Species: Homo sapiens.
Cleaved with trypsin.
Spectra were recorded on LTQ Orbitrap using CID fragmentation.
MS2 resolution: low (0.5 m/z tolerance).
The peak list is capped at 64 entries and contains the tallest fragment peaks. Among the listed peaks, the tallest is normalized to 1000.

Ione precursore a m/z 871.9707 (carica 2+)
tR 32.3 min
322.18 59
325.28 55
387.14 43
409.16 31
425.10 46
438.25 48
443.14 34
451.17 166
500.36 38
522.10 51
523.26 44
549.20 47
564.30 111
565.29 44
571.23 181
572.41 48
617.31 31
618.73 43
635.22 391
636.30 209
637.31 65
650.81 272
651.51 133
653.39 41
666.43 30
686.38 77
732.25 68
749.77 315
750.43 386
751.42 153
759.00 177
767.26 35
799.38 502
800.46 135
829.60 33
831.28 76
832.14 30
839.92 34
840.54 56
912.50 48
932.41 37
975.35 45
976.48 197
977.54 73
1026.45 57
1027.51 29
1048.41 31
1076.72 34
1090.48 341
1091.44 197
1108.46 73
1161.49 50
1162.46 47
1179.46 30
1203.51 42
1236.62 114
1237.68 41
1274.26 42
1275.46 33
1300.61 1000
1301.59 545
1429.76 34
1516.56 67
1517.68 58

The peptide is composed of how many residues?
It contains 15 residues.

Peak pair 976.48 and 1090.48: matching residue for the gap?
Subtraction gives 114.00, which matches the residue mass of asparagine (N) (114.04).

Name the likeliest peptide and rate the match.
#1 LLSEPINIIDALEM(ox)R [0.99]

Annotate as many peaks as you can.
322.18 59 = y2
325.28 55 = n/a
387.14 43 = n/a
409.16 31 = n/a
425.10 46 = b4-H2O
438.25 48 = n/a
443.14 34 = b4
451.17 166 = y3
500.36 38 = n/a
522.10 51 = n/a
523.26 44 = n/a
549.20 47 = n/a
564.30 111 = y4
565.29 44 = y4 13C
571.23 181 = n/a
572.41 48 = n/a
617.31 31 = y5-H2O
618.73 43 = n/a
635.22 391 = y5
636.30 209 = y5 13C
637.31 65 = n/a
650.81 272 = y11++
651.51 133 = n/a
653.39 41 = b6
666.43 30 = n/a
686.38 77 = n/a
732.25 68 = y6-H2O
749.77 315 = y13-H2O++
750.43 386 = y6 or b7-NH3
751.42 153 = n/a
759.00 177 = y13++
767.26 35 = b7
799.38 502 = n/a
800.46 135 = n/a
829.60 33 = n/a
831.28 76 = n/a
832.14 30 = n/a
839.92 34 = n/a
840.54 56 = n/a
912.50 48 = n/a
932.41 37 = n/a
975.35 45 = n/a
976.48 197 = y8
977.54 73 = y8 13C
1026.45 57 = n/a
1027.51 29 = n/a
1048.41 31 = n/a
1076.72 34 = n/a
1090.48 341 = y9
1091.44 197 = y9 13C
1108.46 73 = b10
1161.49 50 = b11-H2O
1162.46 47 = n/a
1179.46 30 = b11
1203.51 42 = y10
1236.62 114 = n/a
1237.68 41 = n/a
1274.26 42 = n/a
1275.46 33 = n/a
1300.61 1000 = y11
1301.59 545 = y11 13C
1429.76 34 = y12
1516.56 67 = n/a
1517.68 58 = n/a

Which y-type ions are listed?
y2, y3, y4, y5, y8, y9, y10, y11, y12 and y13.

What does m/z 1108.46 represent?
You are looking at b10 at m/z 1108.46, which corresponds to the first 10 residues (LLSEPINIID), charge 1+.

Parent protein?
Apolipoprotein B-100 (APOB, P04114), residues 2029 to 2043.